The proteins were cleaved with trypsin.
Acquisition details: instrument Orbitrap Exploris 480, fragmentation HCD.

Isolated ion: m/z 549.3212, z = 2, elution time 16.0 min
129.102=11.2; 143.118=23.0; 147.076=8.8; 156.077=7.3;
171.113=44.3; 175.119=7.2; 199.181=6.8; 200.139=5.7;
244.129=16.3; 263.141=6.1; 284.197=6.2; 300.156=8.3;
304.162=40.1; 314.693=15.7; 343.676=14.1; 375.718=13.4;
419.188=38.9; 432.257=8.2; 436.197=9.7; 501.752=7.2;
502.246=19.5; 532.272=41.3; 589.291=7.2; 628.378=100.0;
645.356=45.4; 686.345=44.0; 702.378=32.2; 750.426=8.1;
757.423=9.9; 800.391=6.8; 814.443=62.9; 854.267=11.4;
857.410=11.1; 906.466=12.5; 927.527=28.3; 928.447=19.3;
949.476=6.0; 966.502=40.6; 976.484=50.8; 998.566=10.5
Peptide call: VALGEPVTVGR (99%)
Mods: none; Error: +3.4 ppm; Intensity explained: 37%; Cleavages seen: 7 of 10
Peaks accounted for:
- y_1, 175.119
- y_4, 432.257
- y_6, 628.378
- y_6^2+, 314.693
- y_7, 757.423
- y_8, 814.443
- y_9, 927.527
- y_10, 998.566
- b_2, 171.113
- b_3, 284.197
- a_2, 143.118
- internal LGE, 300.156